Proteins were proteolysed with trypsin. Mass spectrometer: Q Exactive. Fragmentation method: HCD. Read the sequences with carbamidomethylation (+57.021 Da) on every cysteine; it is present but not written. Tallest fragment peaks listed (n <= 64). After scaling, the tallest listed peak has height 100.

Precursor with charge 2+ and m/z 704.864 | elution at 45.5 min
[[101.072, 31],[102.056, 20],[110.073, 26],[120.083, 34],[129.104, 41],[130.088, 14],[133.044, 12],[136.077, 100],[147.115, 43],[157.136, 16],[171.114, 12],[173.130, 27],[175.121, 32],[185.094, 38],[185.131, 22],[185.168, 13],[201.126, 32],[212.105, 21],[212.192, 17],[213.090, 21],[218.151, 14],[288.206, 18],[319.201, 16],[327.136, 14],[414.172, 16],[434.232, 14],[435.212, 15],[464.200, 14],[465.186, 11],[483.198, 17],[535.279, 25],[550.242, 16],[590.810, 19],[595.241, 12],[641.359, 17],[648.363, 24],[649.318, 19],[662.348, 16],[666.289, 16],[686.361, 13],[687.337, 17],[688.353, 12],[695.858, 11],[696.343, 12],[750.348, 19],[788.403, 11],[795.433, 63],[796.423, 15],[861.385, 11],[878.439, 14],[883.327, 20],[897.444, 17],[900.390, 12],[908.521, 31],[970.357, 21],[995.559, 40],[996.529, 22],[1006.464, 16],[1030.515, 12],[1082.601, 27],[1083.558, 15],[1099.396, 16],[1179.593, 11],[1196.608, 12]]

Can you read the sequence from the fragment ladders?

From precursor m/z 704.864 and charge 2+, the neutral mass comes to 1407.713 Da.

y ladder as read from the C-terminus, with water plus a proton (19.018) as the base:
y1 147.115: +128.097 = K
y2 218.151: +71.036 = A
y3 319.201: +101.050 = T
y4 434.232: +115.031 = D
y5 535.279: +101.047 = T
y6 648.363: +113.084 = L/I
y7 795.433: +147.070 = F
y8 908.521: +113.088 = L/I
y9 995.559: +87.038 = S
y10 1082.601: +87.042 = S
Last y -> MH+ (whole peptide): 326.12 = possibly Y + Y

From the N-terminus, the b series, with one proton (1.007) as its origin:
b2 213.090: +212.083 = a gap that may be D + P (this step gives no order)
b3 327.136: +114.046 = N
b4 414.172: +87.036 = S

Reading, N- to C-terminus: [gap 212.083]NSSLFLTDTAK (unresolved stretches are given as masses). L stands for leucine or isoleucine, which have the same mass.

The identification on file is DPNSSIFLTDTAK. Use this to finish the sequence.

Gap 212.083 -> DP (212.080)
Total: 1407.688 Da calculated, 1407.713 Da from the precursor.

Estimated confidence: very strong, 99%
Matched peaks: 795.433 (y7) | 147.115 (y1) | 129.104 (y1-H2O) | 995.559 (y9) | 185.094 (a2) | 120.083 (Imm-F) | 201.126 (y2-NH3) | 908.521 (y8) | 1082.601 (y10) | 535.279 (y5) | 648.363 (y6) | 213.090 (b2) | 483.198 (b5-H2O) | 319.201 (y3) | 414.172 (b4) | 434.232 (y4) | 130.088 (y1-NH3) | 218.151 (y2) | 327.136 (b3) | 696.343 (precursor-NH3++) | 695.858 (precursor-H2O++) | 1179.593 (y11-NH3)